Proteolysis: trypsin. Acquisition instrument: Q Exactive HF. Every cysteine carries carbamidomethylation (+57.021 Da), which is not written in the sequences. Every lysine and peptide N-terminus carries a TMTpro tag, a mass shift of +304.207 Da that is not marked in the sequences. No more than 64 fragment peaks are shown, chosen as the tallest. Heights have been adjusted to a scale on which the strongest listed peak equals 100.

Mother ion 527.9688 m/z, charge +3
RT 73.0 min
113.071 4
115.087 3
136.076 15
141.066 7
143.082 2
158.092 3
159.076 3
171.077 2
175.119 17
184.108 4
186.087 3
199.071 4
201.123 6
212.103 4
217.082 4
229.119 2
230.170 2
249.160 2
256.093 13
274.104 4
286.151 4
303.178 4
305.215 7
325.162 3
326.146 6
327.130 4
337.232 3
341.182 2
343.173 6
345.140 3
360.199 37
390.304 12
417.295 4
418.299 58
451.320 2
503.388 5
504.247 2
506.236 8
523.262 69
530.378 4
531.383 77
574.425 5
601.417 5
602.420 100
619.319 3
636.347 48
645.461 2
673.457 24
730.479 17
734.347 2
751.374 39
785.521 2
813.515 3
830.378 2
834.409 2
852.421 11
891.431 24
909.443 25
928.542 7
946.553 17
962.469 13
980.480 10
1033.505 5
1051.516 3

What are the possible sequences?
LLAAGTDLYGQR [secure]

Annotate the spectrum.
[(115.087, "internal-AA-CO"), (136.076, "imm. Y"), (141.066, "internal-GT-H2O"), (143.082, "internal-AA"), (158.092, "y_1-NH3+"), (159.076, "internal-GT"), (175.119, "y_1+"), (186.087, "internal-GQ"), (199.071, "internal-TD-H2O"), (201.123, "internal-DL-CO"), (217.082, "internal-TD"), (229.119, "internal-DL"), (256.093, "internal-GTD-H2O"), (274.104, "internal-GTD"), (286.151, "y_2-NH3+"), (303.178, "y_2+"), (305.215, "whole tag"), (343.173, "y_3-NH3+"), (345.140, "internal-AGTD"), (360.199, "y_3+"), (390.304, "a_1+"), (418.299, "b_1+"), (503.388, "a_2+"), (506.236, "y_4-NH3+"), (523.262, "y_4+"), (531.383, "b_2+"), (574.425, "a_3+"), (602.420, "b_3+"), (619.319, "y_5-NH3+"), (636.347, "y_5+"), (645.461, "a_4+"), (673.457, "b_4+"), (730.479, "b_5+"), (734.347, "y_6-NH3+"), (751.374, "y_6+"), (813.515, "b_6-H2O+"), (834.409, "y_7-H2O+"), (852.421, "y_7+"), (891.431, "y_8-H2O+"), (909.443, "y_8+"), (928.542, "b_7-H2O+"), (946.553, "b_7+"), (962.469, "y_9-H2O+"), (980.480, "y_9+"), (1033.505, "y_10-H2O+"), (1051.516, "y_10+")]

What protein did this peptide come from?
Gfo/Idh/MocA-like oxidoreductase domain containing 1 (Gfod1, A0ABK0L8X2), residues 258 to 269.